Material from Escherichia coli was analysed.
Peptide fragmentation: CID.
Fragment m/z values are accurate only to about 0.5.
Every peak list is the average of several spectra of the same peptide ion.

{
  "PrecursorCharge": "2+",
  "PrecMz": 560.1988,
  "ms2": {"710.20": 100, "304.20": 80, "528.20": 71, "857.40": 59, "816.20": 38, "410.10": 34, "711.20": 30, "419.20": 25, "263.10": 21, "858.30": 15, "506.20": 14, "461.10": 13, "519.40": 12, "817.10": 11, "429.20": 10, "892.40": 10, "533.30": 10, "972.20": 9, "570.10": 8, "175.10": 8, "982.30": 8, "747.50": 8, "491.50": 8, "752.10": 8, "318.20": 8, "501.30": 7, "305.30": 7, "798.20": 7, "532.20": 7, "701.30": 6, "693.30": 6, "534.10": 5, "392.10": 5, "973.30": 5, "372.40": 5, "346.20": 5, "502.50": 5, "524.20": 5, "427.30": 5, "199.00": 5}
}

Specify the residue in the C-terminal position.
The residue is arginine (R).

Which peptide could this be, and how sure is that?
M(ox)DFC(cam)MDER
Est. probability: 99%

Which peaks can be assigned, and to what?
| m/z | ion |
|---|---|
| 175.10 | y1 |
| 304.20 | y2 |
| 419.20 | y3 |
| 710.20 | y5 |
| 857.40 | y6 |
| 429.20 | y6++ |
| 972.20 | y7 |
| 263.10 | b2 |
| 410.10 | b3 |
| 570.10 | b4 |
| 701.30 | b5 |
| 816.20 | b6 |
| 532.20 | y4-H2O |
| 693.30 | y5-NH3 |
| 392.10 | b3-H2O |
| 798.20 | b6-H2O |
| 711.20 | y5 M+1 |
| 817.10 | b6 M+1 |
| 858.30 | y6 M+1 |
| 973.30 | y7 M+1 |

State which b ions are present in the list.
b2, b3, b4, b5 and b6.

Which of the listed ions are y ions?
y1, y2, y3, y5, y6 and y7.

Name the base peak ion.
That peak, m/z 710.20, is y5: the last 5 residues (CMDER), charge 1+.